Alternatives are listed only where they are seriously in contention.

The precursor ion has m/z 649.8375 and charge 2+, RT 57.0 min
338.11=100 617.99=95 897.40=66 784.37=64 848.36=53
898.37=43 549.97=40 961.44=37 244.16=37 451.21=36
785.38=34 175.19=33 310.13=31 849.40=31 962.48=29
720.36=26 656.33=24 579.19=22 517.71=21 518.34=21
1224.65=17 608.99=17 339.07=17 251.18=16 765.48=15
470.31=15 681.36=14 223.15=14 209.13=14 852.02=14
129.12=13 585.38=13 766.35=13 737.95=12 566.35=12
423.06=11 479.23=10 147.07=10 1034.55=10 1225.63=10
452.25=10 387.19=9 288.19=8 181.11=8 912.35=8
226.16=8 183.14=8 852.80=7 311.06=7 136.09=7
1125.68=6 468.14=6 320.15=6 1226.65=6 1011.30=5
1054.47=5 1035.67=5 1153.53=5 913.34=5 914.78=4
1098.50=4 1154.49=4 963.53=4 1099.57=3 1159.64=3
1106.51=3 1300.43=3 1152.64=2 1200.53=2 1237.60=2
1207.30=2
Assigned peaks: 175.19 (y1 +R), 288.19 (y2 +I), 387.19 (y3 +V), 720.36 (y5 +WM(ox)), 848.36 (y6 +Q), 961.44 (y7 +L), 1098.50 (y8 +H), 549.97 (y8++), 585.38 (y9++ +A), 338.11 (b3 +(ac)-SAH), 451.21 (b4 +L), 579.19 (b5 +Q), 765.48 (b6 +W), 912.35 (b7 +M(ox)), 1011.30 (b8 +V), 1152.64 (y9-NH3), 183.14 (b2-H2O), 320.15 (b3-H2O), 1106.51 (b9-H2O), 310.13 (a3), 423.06 (a4), 452.25 (b4 isotope), 849.40 (y6 isotope), 913.34 (b7 isotope), 962.48 (y7 isotope), 1099.57 (y8 isotope)
Candidates:
- (ac)-SAHLQWM(ox)VIR [98%]
Formula: C58H91N17O15S | Theoretical neutral mass: 1297.6601 Da | Precursor error: +0.2 ppm | Taxon: Xenopus laevis | Neutral mass: 1297.660 Da | Residues whose order the peaks leave open: none

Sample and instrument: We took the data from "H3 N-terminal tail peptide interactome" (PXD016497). Material from Xenopus laevis was analysed. The sample: material: egg extract; extract: biotinylated H3.3 N-terminal tail peptide pull-down, streptavidin beads. Digestion was done with trypsin. Instrument: Orbitrap Fusion (fragmentation by HCD). Expect fragment mass errors of up to 0.5 m/z.